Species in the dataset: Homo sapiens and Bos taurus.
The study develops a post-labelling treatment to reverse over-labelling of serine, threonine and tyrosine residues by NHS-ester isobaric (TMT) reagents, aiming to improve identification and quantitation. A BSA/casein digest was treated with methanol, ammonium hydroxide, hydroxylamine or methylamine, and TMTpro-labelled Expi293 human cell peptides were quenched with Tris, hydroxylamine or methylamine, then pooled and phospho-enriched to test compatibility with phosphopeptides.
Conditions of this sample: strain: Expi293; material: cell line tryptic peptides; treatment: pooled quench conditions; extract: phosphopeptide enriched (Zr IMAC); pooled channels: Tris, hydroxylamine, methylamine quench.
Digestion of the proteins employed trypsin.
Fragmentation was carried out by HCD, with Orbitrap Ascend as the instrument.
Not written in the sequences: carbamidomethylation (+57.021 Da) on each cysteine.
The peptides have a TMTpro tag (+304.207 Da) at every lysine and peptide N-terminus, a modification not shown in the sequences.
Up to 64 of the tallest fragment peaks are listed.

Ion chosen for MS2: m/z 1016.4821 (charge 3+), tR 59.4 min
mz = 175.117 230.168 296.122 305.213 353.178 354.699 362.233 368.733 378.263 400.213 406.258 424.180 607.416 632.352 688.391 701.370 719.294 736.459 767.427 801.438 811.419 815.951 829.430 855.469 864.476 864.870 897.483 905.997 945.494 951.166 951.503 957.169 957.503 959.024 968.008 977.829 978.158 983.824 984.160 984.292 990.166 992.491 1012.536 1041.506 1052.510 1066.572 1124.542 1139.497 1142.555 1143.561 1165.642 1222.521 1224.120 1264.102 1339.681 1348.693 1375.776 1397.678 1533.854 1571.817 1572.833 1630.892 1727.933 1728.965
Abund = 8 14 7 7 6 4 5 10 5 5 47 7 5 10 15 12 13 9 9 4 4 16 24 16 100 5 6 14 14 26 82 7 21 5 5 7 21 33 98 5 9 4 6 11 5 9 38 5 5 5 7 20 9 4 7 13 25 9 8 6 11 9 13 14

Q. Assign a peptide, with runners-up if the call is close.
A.
- TPES[Phospho]QPDT[Phospho]PPGTPLVSQDEKR, 99%

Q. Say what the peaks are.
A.
175.117	y1
305.213	whole tag
353.178	internal PPGT
368.733	y3^2
378.263	a1
406.258	b1
607.416	y2
632.352	b3
688.391	y9^2
701.370	b4-98
736.459	y3
767.427	y11^2
815.951	y12^2
829.430	b5-98
855.469	y13-18^2
864.476	y13^2
905.997	y14-98^2
983.824	p-98^3
984.160	p-98^3 isotope
1041.506	b7-98
1052.510	y16-17^2
1066.572	y6
1165.642	y7
1222.521	b8-98
1375.776	y9
1533.854	y11
1630.892	y12
1727.933	y13